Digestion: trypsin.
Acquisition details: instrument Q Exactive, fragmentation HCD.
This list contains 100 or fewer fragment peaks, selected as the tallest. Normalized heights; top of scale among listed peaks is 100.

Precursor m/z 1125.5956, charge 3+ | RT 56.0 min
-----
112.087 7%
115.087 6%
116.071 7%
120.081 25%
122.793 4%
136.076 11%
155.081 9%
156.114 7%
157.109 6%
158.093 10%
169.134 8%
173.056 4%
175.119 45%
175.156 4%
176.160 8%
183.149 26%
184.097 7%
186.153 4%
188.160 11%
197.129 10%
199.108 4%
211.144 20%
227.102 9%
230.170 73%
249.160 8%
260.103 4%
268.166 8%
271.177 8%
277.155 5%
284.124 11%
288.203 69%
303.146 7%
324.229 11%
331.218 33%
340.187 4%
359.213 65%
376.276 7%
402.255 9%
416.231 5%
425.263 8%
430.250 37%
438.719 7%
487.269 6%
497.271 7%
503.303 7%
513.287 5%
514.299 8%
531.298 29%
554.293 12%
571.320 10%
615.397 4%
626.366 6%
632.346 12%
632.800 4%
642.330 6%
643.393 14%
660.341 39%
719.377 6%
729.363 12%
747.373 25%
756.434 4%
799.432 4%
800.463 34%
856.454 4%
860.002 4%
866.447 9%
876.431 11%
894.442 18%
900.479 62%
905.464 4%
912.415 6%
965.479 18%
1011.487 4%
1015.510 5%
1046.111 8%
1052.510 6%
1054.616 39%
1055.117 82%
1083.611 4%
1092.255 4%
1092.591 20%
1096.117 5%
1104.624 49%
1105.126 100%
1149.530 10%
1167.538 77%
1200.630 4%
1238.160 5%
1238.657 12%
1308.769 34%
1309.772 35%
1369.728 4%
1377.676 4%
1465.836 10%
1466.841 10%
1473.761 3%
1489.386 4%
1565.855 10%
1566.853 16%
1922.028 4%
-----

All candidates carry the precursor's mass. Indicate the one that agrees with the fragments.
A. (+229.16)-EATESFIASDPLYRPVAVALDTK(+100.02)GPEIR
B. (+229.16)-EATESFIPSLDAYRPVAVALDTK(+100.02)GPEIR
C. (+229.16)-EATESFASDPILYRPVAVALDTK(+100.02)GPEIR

Candidate C. The counts of b and y ions that match are 18 for A, 18 for B and 22 for C.

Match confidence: high
Fragment ions: immonium R-NH3 112.087, immonium F 120.081, immonium Y 136.076, internal GP 155.081, y1-H2O 157.109, y1-NH3 158.093, internal PV-CO 169.134, y1 175.119, internal PI-CO 183.149, internal PV 197.129, internal PE-CO 199.108, internal PI 211.144, internal PE 227.102, tag ion 230.170, internal PVA 268.166, y2-NH3 271.177, y5-H2O++ 277.155, internal GPE 284.124, y2 288.203, internal PIL 324.229, a1 331.218, internal PEI 340.187, b1 359.213, a2 402.255, b2 430.250, y4-NH3 497.271, a3 503.303, b3-H2O 513.287, y4 514.299, b3 531.298, y5-NH3 554.293, y5 571.320, a4 632.346, b4-H2O 642.330, internal PILYR 643.393, b4 660.341, a5 719.377, b5-H2O 729.363, b5 747.373, y6 799.432, a6 866.447, b6-H2O 876.431, b6 894.442, y7 900.479, b14++ 905.464, b7 965.479, y8 1015.510, b8 1052.510, y19-NH3++ 1096.117, y19++ 1104.624, y19++ 13C 1105.126, b9-H2O 1149.530, b9 1167.538, b21++ 1238.160, b21++ 13C 1238.657, y12 1369.728, b11 1377.676, y14 1565.855, y14 13C 1566.853